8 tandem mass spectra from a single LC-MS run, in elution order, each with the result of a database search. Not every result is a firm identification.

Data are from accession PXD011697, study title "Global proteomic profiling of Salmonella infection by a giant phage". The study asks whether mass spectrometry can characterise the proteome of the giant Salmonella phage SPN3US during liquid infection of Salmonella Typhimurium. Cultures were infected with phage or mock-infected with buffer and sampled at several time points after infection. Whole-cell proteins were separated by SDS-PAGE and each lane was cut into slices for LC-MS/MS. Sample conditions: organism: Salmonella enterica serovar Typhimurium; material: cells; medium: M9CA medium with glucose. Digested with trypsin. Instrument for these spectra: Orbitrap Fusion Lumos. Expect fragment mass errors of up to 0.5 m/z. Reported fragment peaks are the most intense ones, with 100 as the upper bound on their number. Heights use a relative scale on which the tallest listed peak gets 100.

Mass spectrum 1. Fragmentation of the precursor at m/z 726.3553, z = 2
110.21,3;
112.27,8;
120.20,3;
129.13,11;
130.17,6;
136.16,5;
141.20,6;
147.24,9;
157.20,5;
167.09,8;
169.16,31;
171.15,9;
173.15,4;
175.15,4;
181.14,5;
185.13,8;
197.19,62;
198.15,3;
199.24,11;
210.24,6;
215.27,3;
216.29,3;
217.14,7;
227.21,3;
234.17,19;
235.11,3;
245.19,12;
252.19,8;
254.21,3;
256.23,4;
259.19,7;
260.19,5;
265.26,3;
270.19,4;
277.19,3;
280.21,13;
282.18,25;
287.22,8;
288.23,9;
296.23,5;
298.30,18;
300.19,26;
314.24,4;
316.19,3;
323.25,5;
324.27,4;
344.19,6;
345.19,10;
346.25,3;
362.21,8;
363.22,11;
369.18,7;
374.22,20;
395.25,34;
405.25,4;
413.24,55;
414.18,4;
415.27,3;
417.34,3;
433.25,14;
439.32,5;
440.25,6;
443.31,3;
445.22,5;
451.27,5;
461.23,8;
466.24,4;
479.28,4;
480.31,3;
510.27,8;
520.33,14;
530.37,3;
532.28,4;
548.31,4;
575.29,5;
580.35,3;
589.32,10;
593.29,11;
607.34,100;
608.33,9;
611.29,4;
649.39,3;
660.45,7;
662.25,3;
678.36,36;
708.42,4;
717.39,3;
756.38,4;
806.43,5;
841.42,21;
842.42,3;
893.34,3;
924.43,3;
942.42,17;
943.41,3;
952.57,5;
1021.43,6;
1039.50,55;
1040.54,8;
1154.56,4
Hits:
- [Delta:H(2)C(2)]-IGTDPTYAPFESK [very likely, 90%]
Annotation: 120.20 = immonium F, 129.13 = y1-H2O, 136.16 = immonium Y, 147.24 = y1, 169.16 = a2, 197.19 = b2, 217.14 = y2-NH3, 234.17 = y2, 270.19 = a3, 280.21 = b3-H2O, 298.30 = b3, 345.19 = y3-H2O, 363.22 = y3, 395.25 = b4-H2O, 413.24 = b4, 414.18 = b4 13C, 520.33 = y9++, 589.32 = y5-H2O, 593.29 = b6-H2O, 607.34 = y5, 608.33 = y5 13C, 611.29 = b6, 660.45 = y6-H2O, 678.36 = y6, 756.38 = b7-H2O, 841.42 = y7, 842.42 = y7 13C, 942.42 = y8 or b9, 1021.43 = y9-H2O, 1039.50 = y9, 1040.54 = y9 13C, 1154.56 = y10

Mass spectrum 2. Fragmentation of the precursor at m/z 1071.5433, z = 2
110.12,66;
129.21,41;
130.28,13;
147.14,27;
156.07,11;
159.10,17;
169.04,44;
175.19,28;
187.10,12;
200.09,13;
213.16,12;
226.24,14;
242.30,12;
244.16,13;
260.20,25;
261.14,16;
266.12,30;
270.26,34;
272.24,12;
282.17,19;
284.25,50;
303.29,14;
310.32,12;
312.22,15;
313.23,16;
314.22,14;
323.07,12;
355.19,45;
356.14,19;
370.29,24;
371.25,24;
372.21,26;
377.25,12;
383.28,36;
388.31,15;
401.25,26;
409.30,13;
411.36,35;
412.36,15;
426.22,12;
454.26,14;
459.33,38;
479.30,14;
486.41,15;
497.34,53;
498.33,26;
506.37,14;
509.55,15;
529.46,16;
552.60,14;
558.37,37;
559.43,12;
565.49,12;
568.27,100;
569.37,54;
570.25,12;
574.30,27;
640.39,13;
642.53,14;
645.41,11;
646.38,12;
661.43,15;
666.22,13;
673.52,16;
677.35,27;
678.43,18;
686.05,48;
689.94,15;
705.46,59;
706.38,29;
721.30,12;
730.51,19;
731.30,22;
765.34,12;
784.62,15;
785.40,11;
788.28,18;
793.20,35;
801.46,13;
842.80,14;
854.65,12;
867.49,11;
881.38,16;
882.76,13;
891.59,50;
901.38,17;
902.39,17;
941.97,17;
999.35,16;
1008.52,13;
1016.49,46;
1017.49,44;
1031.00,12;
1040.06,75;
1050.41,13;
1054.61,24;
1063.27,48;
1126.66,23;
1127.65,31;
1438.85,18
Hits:
- [Delta:H(2)C(2)]-EGGINAHPVDPQEVDVAQLK [very likely, 90%]
Annotation: 110.12 = immonium H, 129.21 = y1-H2O, 147.14 = y1, 156.07 = b1, 213.16 = b2, 242.30 = a3 or y2-H2O, 260.20 = y2, 270.26 = b3, 370.29 = y3-H2O, 371.25 = y3-NH3, 383.28 = b4, 388.31 = y3, 459.33 = y4, 479.30 = b5-H2O, 497.34 = b5, 558.37 = y5, 559.43 = y5 13C, 568.27 = b6, 673.52 = y6, 677.35 = a7, 686.05 = b13++, 705.46 = b7, 706.38 = b7 13C, 793.20 = b15++, 901.38 = b9 or y8, 1016.49 = b10, 1126.66 = y10

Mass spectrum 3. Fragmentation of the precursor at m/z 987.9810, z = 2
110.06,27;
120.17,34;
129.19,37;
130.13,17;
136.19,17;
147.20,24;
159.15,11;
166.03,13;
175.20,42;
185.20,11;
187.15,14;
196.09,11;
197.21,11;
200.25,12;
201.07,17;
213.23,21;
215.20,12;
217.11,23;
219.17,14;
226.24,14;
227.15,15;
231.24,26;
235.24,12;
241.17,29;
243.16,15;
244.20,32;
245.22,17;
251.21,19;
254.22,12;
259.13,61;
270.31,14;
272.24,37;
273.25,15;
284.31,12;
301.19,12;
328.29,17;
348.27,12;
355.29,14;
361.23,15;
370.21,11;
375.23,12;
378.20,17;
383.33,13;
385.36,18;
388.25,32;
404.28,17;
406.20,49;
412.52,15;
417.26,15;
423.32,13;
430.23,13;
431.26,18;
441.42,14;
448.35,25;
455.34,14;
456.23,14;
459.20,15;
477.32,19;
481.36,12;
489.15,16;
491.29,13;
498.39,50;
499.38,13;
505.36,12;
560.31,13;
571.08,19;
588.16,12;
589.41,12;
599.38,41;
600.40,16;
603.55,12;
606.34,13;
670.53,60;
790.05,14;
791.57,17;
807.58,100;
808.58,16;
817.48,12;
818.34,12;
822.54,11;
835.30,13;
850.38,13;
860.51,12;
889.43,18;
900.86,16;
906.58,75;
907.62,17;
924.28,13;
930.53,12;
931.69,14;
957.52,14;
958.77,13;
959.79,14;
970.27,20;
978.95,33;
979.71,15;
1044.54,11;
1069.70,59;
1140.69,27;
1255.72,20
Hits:
- [Acetyl]-SEFAENDAYVHATPLIR [very likely, 85%]
Annotation: 110.06 = immonium H, 120.17 = immonium F, 130.13 = b1, 136.19 = immonium Y, 175.20 = y1, 231.24 = a2, 241.17 = b2-H2O, 259.13 = b2, 378.20 = a3, 383.33 = y3-H2O, 388.25 = b3-H2O, 406.20 = b3, 459.20 = b4-H2O, 477.32 = b4, 481.36 = y4-NH3, 498.39 = y4, 499.38 = y4 13C, 571.08 = y10++, 599.38 = y5, 600.40 = y5 13C, 606.34 = b5, 670.53 = y6, 807.58 = y7, 808.58 = y7 13C, 835.30 = b7, 906.58 = y8, 907.62 = y8 13C, 978.95 = precursor-H2O++, 1069.70 = y9, 1140.69 = y10, 1255.72 = y11

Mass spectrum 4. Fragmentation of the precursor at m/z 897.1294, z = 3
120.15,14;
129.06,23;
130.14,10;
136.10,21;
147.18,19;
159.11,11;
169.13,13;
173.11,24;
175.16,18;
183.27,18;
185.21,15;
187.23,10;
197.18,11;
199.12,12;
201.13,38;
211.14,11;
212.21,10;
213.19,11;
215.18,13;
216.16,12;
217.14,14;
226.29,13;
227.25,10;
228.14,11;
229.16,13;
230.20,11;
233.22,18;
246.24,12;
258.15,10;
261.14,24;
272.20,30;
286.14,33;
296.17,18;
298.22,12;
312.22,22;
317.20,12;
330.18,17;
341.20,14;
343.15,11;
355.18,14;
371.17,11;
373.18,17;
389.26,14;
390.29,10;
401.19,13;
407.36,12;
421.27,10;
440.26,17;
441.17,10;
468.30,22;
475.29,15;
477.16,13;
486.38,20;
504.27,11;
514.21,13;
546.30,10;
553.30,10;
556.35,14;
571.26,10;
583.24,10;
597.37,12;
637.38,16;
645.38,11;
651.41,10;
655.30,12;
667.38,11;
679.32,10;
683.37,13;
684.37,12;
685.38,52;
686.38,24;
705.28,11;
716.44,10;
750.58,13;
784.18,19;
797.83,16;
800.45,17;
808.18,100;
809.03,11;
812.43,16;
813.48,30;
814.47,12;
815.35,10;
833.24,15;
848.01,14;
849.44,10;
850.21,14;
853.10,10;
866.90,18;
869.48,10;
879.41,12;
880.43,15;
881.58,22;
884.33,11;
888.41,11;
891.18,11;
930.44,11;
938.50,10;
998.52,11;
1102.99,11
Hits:
- LSLGDLDTLM[Oxidation]PQDM[Dioxidation]INAKPISAAVK [very likely, 85%]
Annotation: 147.18 = y1, 173.11 = a2, 201.13 = b2, 246.24 = y2, 286.14 = a3, 296.17 = b3-H2O, 317.20 = y3, 475.29 = y5, 486.38 = b5, 685.38 = y7, 686.38 = y7 13C, 808.18 = y15++, 813.48 = y8, 814.47 = y8 13C, 881.58 = y16++, 998.52 = y10

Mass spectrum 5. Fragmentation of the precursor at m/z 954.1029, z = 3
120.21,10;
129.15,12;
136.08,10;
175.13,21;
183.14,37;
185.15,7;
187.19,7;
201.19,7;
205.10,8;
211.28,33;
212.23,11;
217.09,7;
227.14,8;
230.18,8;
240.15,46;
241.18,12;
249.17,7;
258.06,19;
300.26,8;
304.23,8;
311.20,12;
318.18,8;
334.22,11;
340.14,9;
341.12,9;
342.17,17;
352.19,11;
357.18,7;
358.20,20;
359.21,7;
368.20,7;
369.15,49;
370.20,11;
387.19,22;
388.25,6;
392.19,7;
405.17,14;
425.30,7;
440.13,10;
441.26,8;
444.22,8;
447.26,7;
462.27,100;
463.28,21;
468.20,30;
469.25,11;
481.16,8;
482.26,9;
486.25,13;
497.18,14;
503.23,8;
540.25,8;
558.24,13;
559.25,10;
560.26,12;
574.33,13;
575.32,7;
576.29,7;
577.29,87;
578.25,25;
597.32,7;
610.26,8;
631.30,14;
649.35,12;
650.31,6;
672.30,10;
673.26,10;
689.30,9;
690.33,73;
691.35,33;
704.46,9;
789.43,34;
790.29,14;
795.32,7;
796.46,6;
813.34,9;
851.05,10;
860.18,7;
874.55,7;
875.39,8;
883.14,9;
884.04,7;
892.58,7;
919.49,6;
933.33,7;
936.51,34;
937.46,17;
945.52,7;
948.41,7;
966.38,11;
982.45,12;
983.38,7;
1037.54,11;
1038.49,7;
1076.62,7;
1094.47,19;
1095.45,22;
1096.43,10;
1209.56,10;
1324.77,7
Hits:
- EQEVYM[Oxidation]GEIPLMTDNGTFVIN[Deamidated]GTER [very likely, 90%]
- EQEVYMGEIPLM[Oxidation]TDNGTFVIN[Deamidated]GTER [long shot, 5%]
Positional isomers that this scan does not fully resolve.
Annotation, assuming the first: 120.21 = immonium F, 136.08 = immonium Y, 175.13 = y1, 230.18 = a2, 240.15 = b2-H2O, 258.06 = b2, 304.23 = y2, 369.15 = b3-H2O, 370.20 = b3-H2O 13C, 387.19 = b3, 405.17 = y3, 444.22 = y4-H2O, 462.27 = y4, 463.28 = y4 13C, 468.20 = b4-H2O, 486.25 = b4, 560.26 = y5-NH3, 577.29 = y5, 578.25 = y5 13C, 631.30 = b5-H2O, 649.35 = b5, 650.31 = b5 13C, 672.30 = y6-H2O, 690.33 = y6, 691.35 = y6 13C, 789.43 = y7, 790.29 = y7 13C, 874.55 = y16-H2O++, 919.49 = y8-NH3, 936.51 = y8, 937.46 = y8 13C, 982.45 = b8, 983.38 = b8 13C, 1037.54 = y9, 1038.49 = y9 13C, 1076.62 = y10-H2O, 1094.47 = y10, 1095.45 = b9, 1096.43 = b9 13C

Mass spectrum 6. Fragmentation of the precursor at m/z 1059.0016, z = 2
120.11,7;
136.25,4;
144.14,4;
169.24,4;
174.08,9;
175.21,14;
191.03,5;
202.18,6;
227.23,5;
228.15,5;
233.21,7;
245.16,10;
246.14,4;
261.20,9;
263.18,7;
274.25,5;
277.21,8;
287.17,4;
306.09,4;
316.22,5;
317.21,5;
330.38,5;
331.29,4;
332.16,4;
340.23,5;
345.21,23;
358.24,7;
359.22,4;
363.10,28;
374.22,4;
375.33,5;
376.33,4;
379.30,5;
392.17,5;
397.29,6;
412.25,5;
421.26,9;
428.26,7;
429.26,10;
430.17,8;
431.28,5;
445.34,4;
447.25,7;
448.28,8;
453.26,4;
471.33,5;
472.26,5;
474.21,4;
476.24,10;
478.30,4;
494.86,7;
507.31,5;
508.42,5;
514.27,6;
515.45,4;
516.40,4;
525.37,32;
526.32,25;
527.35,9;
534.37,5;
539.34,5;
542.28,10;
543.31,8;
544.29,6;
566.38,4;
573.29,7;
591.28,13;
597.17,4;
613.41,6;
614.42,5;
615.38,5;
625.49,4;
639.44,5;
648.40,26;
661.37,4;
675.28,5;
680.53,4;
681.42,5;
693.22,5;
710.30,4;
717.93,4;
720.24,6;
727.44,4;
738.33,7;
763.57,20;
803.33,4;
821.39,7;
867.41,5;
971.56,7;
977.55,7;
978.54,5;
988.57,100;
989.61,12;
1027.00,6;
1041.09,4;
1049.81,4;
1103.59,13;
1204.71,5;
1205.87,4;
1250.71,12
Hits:
- GSW[Dioxidation]LDFEFDPKDNLFVR [very likely, 85%]
Annotation: 120.11 = immonium F, 175.21 = y1, 274.25 = y2, 345.21 = b3-H2O, 363.10 = b3, 421.26 = y3, 448.28 = a4, 476.24 = b4, 534.37 = y4, 573.29 = b5-H2O, 591.28 = b5, 648.40 = y5, 710.30 = a6, 720.24 = b6-H2O, 738.33 = b6, 763.57 = y6, 867.41 = b7, 971.56 = y8-NH3, 988.57 = y8, 989.61 = y8 13C, 1103.59 = y9, 1250.71 = y10

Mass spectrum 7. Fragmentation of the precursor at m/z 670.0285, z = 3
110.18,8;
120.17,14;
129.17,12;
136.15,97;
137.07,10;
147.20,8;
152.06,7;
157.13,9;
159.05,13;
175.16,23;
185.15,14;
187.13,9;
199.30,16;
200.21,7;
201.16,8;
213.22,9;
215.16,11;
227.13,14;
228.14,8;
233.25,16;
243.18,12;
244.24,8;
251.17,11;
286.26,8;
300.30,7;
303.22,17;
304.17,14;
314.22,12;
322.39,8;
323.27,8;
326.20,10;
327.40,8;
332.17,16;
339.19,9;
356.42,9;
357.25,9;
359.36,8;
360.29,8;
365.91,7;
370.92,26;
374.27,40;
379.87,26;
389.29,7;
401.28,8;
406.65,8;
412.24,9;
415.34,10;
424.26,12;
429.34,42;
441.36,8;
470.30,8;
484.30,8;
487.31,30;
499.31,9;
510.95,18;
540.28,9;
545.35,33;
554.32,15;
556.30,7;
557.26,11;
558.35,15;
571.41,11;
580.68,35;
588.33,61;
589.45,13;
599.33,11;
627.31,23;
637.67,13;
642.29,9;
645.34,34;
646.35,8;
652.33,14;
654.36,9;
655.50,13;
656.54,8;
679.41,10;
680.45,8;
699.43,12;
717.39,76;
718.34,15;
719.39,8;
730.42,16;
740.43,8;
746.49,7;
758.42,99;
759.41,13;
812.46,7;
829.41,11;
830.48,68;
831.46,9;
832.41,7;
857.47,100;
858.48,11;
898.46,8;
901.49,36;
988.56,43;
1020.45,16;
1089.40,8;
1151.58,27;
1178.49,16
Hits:
- K[Carbamidomethyl]STAEAIVYSALETLAQR [long shot, 35%]
- KSTAE[Carbamidomethyl]AIVYSALETLAQR [long shot, 30%]
Positional isomers that this scan does not fully resolve.
Annotation, assuming the first: 136.15 = immonium Y, 152.06 = y2++, 157.13 = y1-H2O, 175.16 = y1, 303.22 = y2, 359.36 = y6++, 374.27 = y3 or b3, 379.87 = b7++, 429.34 = b8++, 470.30 = y4-NH3, 487.31 = y4, 510.95 = b9++, 545.35 = b10-H2O++, 554.32 = b10++, 556.30 = b5-H2O, 557.26 = b5-NH3, 588.33 = y5, 589.45 = y5 13C, 627.31 = b6-H2O, 645.34 = b6, 699.43 = y6-H2O, 717.39 = y6, 718.34 = y6 13C, 730.42 = a7, 740.43 = b7-H2O, 758.42 = b7, 759.41 = b7 13C, 812.46 = y7-H2O, 830.48 = y7, 831.46 = y7 13C, 857.47 = b8, 858.48 = b8 13C, 901.49 = y8, 988.56 = y9, 1020.45 = b9, 1151.58 = y10

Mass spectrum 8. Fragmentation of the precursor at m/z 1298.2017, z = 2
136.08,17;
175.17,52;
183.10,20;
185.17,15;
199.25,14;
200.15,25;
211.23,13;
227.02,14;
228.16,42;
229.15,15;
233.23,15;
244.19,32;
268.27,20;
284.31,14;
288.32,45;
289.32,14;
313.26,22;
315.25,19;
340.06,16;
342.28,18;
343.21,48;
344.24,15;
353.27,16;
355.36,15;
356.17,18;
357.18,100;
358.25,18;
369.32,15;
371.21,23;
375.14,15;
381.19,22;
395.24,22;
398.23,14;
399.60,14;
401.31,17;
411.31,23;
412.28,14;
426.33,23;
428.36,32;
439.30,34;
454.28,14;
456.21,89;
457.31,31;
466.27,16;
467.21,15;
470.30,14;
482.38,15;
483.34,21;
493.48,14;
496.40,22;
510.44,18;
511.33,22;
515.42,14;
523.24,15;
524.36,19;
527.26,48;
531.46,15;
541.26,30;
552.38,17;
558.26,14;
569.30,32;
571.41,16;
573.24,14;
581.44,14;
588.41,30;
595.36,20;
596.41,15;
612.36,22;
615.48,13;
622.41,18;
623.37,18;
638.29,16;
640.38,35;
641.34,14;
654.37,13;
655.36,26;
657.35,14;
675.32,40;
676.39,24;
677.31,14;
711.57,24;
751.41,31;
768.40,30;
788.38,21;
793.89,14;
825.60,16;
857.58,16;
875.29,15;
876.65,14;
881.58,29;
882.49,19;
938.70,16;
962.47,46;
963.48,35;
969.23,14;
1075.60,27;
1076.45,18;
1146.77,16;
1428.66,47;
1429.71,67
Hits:
- INEVLAQLGLDPNAALSSLSGGWLR with an M+1 precursor [near certain, 99%]
Annotation: 175.17 = y1, 200.15 = a2, 228.16 = b2, 288.32 = y2, 340.06 = b3-NH3, 357.18 = b3, 358.25 = b3 13C, 439.30 = b4-NH3, 456.21 = b4, 457.31 = b4 13C, 531.46 = y4, 552.38 = b5-NH3, 569.30 = b5, 588.41 = y5, 612.36 = a6, 622.41 = b6-H2O, 623.37 = b6-NH3, 640.38 = b6, 641.34 = b6 13C, 657.35 = y6-H2O or y13-H2O++, 675.32 = y6, 751.41 = b7-NH3, 768.40 = b7, 788.38 = y7, 881.58 = b8, 882.49 = b8 13C, 962.47 = y9, 963.48 = y9 13C, 1075.60 = y10, 1076.45 = y10 13C, 1146.77 = y11, 1428.66 = y14